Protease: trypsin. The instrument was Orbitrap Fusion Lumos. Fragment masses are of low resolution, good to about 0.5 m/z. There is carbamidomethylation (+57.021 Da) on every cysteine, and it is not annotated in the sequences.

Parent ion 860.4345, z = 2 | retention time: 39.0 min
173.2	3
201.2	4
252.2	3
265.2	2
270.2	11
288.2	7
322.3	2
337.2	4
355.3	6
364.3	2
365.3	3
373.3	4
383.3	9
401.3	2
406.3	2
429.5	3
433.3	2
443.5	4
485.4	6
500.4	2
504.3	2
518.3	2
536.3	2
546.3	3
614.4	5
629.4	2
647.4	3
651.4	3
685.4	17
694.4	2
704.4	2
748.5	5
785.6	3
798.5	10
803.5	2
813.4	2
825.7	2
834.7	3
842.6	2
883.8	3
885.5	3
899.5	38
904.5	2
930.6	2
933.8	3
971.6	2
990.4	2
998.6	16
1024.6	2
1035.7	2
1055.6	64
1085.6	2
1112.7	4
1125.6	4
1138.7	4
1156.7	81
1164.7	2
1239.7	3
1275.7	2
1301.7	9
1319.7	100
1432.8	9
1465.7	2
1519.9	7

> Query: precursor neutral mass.
1718.854 Da, the result of (m/z minus 1.00728) times 2.

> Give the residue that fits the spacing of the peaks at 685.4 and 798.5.
The observed gap, 113.1, agrees with the residue mass of leucine or isoleucine (L/I), 113.1.

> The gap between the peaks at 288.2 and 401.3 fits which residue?
The difference is 113.1, which corresponds to leucine or isoleucine (L/I), residue mass 113.1.

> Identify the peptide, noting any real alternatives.
EASIYTGVTIAEYFR (0.99)

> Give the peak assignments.
322.3 y2, 485.4 y3, 614.4 y4, 685.4 y5, 798.5 y6, 899.5 y7, 998.6 y8, 1055.6 y9, 1156.7 y10, 1319.7 y11, 1432.8 y12, 1519.9 y13, 201.2 b2, 288.2 b3, 401.3 b4, 1035.7 b10, 1138.7 y10-H2O, 1301.7 y11-H2O, 651.4 y11-H2O++, 270.2 b3-H2O, 383.3 b4-H2O, 546.3 b5-H2O, 647.4 b6-H2O, 704.4 b7-H2O, 803.5 b8-H2O, 904.5 b9-H2O, 173.2 a2, 373.3 a4, 694.4 a7